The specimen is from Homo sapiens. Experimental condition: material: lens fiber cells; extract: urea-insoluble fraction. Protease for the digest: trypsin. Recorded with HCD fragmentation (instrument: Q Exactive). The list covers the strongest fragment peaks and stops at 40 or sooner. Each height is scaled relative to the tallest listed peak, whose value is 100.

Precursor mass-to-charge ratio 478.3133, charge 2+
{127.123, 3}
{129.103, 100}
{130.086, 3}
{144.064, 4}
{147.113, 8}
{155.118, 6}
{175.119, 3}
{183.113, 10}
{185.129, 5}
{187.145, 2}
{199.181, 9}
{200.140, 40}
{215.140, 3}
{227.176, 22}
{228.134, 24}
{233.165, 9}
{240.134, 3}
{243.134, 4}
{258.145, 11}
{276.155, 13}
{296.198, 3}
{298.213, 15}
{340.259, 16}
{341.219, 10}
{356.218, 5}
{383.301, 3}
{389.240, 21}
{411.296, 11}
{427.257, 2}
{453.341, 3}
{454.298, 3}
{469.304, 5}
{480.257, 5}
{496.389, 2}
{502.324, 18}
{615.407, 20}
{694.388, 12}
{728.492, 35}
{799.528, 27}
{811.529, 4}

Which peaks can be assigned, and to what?
147.113  y1
276.155  y2
389.240  y3
502.324  y4
615.407  y5
728.492  y6
799.528  y7
228.134  b2
341.219  b3
454.298  b4
130.086  y1-NH3
258.145  y2-H2O
129.103  a1
200.140  a2
469.304  p-H2O++
185.129  AL internal
199.181  LL-CO internal
215.140  LE-CO internal
227.176  LL internal
243.134  LE internal
298.213  ALL internal
340.259  LLL internal
356.218  LLE internal
411.296  ALLL internal
453.341  LLLL internal

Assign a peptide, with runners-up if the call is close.
1. [+57.0215]-VALLLLEK: fairly confident, 85%

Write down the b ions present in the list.
b2, b3 and b4.